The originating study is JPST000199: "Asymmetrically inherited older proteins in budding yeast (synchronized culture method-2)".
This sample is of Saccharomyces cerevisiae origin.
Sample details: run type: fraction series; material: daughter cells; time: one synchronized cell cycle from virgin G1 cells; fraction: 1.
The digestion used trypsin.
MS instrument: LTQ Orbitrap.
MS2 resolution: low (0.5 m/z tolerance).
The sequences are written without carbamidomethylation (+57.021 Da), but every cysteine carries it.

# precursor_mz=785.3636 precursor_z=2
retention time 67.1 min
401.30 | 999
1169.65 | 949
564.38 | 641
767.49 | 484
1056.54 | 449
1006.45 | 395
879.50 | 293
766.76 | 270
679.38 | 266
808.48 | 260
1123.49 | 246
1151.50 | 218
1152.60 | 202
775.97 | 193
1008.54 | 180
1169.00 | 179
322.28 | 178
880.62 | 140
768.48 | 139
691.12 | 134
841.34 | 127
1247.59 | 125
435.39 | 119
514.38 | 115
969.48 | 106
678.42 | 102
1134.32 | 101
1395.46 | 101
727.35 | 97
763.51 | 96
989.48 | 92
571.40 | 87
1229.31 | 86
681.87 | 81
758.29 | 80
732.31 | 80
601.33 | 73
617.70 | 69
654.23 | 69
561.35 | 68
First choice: DVADISQNYYPER
Assignment confidence: 99%
Theoretical neutral mass: 1568.7107 Da; Mass error: +1.2 ppm; Matched intensity: 50%; Bonds covered: 8 of 12; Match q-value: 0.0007; Protein: CRAL-TRIO domain-containing protein YKL091C (YKL091C, P33324); Taxon: Saccharomyces cerevisiae; Neutral mass: 1568.713 Da; Order not fixed by the main ion series: D1-V2, A3-D4, P11-R13
Peak labels:
* 401.30 = y3
* 1169.65 = y9
* 564.38 = y4
* 1056.54 = y8
* 1006.45 = b9
* 1151.50 = b10-H2O
* 841.34 = y6
* 514.38 = b5
* 969.48 = y7
* 678.42 = y11^2+
* 727.35 = y5
* 989.48 = b9-NH3
* 601.33 = b6